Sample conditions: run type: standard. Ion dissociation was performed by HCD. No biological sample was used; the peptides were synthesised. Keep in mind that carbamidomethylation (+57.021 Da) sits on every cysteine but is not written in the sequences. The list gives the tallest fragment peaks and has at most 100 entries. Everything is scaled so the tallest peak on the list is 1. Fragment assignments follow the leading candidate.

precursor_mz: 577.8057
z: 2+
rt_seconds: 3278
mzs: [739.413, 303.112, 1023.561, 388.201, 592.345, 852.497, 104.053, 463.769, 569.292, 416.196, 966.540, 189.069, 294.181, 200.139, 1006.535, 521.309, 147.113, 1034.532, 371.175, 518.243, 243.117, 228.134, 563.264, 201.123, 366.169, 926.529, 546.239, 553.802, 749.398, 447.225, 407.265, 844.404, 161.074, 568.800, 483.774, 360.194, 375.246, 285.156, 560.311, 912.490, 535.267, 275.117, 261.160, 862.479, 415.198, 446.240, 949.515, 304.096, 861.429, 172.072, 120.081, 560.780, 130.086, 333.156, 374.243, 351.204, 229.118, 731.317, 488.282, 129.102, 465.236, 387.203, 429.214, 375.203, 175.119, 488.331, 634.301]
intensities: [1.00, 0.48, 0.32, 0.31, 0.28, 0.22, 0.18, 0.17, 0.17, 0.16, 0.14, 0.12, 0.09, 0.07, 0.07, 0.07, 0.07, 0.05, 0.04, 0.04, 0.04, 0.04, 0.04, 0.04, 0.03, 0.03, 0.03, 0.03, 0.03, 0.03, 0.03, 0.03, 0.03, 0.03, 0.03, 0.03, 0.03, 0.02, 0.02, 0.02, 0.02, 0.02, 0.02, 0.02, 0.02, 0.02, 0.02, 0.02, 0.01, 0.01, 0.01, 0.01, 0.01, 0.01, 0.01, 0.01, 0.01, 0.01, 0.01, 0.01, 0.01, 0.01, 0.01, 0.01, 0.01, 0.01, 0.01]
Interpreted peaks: imm. M (104.053), imm. F (120.081), y1-H2O (129.102), y1-NH3 (130.086), y1 (147.113), a2 (161.074), internal GN (172.072), b2 (189.069), internal NI-CO (200.139), internal NI (228.134), internal IF (261.160), a3 (275.117), internal GNI (285.156), y2 (294.181), b3 (303.112), internal FAN (333.156), internal NIF (375.203), a4 (388.201), y3 (407.265), b4 (416.196), internal NIFA (446.240), y8²⁺ (483.774), y4 (521.309), a5 (535.267), b5-NH3 (546.239), b5 (563.264), prec-H2O²⁺ (568.800), prec-NH3²⁺ (569.292), y5 (592.345), b6 (634.301), b7-NH3 (731.317), y6 (739.413), b8-NH3 (844.404), y7 (852.497), b8 (861.429), y8-NH3 (949.515), y8 (966.540), y9-NH3 (1006.535), y9 (1023.561)
Candidate: MGNIFANLFK [almost certain]
Molecular formula: C54H83N13O13S
Calculated monoisotopic mass: 1153.5954 Da
Mass error: +1.3 ppm
Matched intensity: 84%
Cleavages seen: 9 of 9
Order not shown by the fragments: none